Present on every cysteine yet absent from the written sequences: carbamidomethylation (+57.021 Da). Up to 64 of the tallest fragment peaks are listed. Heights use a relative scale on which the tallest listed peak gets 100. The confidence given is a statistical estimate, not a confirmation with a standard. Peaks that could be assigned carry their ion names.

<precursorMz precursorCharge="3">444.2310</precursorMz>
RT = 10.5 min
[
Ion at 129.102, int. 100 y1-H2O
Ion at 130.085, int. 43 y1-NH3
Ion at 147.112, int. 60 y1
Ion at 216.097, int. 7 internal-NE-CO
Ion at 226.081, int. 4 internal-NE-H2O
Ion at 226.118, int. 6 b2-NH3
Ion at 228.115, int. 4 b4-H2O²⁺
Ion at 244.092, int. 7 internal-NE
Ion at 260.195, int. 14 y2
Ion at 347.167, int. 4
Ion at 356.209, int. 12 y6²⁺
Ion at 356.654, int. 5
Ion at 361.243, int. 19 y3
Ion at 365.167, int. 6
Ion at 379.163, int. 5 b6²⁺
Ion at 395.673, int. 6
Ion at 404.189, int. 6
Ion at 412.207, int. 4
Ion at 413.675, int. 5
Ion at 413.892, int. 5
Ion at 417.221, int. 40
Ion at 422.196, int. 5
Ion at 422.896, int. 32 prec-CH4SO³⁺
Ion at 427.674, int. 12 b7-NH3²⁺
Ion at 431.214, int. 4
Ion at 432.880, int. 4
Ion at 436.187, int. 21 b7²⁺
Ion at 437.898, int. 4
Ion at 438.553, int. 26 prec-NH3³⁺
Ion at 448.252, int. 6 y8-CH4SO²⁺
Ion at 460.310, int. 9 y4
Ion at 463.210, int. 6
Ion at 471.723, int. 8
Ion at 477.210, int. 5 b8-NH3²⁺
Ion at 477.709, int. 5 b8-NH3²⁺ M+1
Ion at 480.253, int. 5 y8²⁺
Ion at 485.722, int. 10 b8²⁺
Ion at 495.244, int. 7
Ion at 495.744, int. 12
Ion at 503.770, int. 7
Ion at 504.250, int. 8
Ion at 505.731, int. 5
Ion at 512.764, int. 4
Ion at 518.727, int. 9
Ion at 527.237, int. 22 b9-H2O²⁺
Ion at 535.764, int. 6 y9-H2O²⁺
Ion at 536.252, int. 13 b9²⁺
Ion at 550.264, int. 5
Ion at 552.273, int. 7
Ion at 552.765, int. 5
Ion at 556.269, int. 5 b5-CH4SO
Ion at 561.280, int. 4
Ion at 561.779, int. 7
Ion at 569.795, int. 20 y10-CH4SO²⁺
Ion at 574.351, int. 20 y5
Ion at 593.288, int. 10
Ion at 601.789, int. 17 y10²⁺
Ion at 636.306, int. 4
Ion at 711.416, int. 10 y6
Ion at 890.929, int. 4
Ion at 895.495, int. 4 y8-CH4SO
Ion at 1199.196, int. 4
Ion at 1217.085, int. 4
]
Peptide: KNETM(+15.99)HNVTLK
Reliability: confident
Elemental formula: C55H95N17O19S | Monoisotopic mass: 1329.6711 Da | Order not fixed by the main ion series: N2-E3, T4-M5

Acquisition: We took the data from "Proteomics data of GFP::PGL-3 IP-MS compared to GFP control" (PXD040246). Sampled organism(s): Caenorhabditis elegans. Sample conditions: material: embryos; treatment: heat stress (26 °C); extract: GFP-Trap immunoprecipitation. For digestion, trypsin was used. The spectra come from Orbitrap Exploris 480, and fragmentation was by HCD.